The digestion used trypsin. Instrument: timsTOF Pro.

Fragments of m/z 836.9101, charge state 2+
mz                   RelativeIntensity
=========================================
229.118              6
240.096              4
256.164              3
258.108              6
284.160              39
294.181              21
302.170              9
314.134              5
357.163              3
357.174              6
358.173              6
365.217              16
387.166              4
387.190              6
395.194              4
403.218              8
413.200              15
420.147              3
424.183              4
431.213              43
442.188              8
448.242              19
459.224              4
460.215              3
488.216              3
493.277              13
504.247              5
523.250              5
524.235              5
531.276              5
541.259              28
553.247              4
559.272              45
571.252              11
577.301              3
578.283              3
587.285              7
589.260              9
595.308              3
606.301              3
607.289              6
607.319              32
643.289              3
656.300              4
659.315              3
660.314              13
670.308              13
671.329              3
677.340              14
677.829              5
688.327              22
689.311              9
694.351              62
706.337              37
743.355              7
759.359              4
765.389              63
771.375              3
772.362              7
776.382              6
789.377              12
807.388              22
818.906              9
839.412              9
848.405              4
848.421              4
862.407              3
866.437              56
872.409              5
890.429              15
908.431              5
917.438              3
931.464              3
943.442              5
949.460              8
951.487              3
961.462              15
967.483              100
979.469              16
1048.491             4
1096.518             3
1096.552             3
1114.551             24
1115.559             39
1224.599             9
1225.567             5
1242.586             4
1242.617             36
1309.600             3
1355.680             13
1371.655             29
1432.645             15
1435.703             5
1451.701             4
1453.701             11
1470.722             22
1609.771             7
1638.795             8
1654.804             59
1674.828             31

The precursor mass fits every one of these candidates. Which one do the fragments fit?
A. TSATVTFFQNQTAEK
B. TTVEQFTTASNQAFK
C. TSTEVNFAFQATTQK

It's B: TTVEQFTTASNQAFK. Matching the b and y ions to the spectrum gives 3 for A, 19 for B and 1 for C.

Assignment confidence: confident, 99%
Fragment assignments:
- 229.118: VE internal
- 240.096: EQ-H2O internal
- 258.108: EQ internal
- 284.160: b3-H2O
- 294.181: y2
- 302.170: b3
- 357.174: VEQ internal
- 365.217: y3
- 403.218: a4
- 413.200: b4-H2O
- 431.213: b4
- 493.277: y4
- 504.247: VEQF internal
- 531.276: a5
- 541.259: b5-H2O
- 559.272: b5
- 607.319: y5
- 688.327: b6-H2O
- 689.311: b6-NH3
- 694.351: y6
- 706.337: b6
- 765.389: y7
- 789.377: b7-H2O
- 807.388: b7
- 848.421: y8-H2O
- 866.437: y8
- 890.429: b8-H2O
- 908.431: b8
- 961.462: b9-H2O
- 967.483: y9
- 979.469: b9
- 1048.491: b10-H2O
- 1114.551: y10
- 1224.599: y11-H2O
- 1242.617: y11
- 1371.655: y12
- 1453.701: y13-NH3
- 1470.722: y13